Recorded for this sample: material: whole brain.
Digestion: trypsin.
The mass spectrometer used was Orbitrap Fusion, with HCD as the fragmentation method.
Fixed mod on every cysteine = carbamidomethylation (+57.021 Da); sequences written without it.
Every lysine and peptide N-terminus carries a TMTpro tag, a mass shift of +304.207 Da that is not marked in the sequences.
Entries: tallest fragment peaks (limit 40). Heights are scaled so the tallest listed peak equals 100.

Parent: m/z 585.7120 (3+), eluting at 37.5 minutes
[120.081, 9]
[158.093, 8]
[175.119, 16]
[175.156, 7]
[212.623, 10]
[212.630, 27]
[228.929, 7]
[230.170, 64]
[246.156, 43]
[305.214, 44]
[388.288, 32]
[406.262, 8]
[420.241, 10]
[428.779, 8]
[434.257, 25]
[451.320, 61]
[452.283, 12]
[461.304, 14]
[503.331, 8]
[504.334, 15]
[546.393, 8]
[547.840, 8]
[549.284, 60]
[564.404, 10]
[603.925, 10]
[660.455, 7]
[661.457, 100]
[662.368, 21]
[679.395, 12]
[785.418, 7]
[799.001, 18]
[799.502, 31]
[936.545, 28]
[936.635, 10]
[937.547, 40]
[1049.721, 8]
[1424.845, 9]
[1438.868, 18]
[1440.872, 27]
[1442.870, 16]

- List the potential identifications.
  * EDIKPLK	very high

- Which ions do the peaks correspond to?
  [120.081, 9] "n/a"
[158.093, 8] "n/a"
[175.119, 16] "n/a"
[175.156, 7] "n/a"
[212.623, 10] "n/a"
[212.630, 27] "n/a"
[228.929, 7] "n/a"
[230.170, 64] "n/a"
[246.156, 43] "n/a"
[305.214, 44] "tag ion"
[388.288, 32] "n/a"
[406.262, 8] "a1"
[420.241, 10] "n/a"
[428.779, 8] "n/a"
[434.257, 25] "b1"
[451.320, 61] "y1"
[452.283, 12] "n/a"
[461.304, 14] "n/a"
[503.331, 8] "n/a"
[504.334, 15] "n/a"
[546.393, 8] "y2-H2O"
[547.840, 8] "b4++"
[549.284, 60] "b2"
[564.404, 10] "y2"
[603.925, 10] "y5++"
[660.455, 7] "n/a"
[661.457, 100] "y3"
[662.368, 21] "b3"
[679.395, 12] "n/a"
[785.418, 7] "n/a"
[799.001, 18] "n/a"
[799.502, 31] "n/a"
[936.545, 28] "n/a"
[936.635, 10] "n/a"
[937.547, 40] "n/a"
[1049.721, 8] "n/a"
[1424.845, 9] "n/a"
[1438.868, 18] "n/a"
[1440.872, 27] "n/a"
[1442.870, 16] "n/a"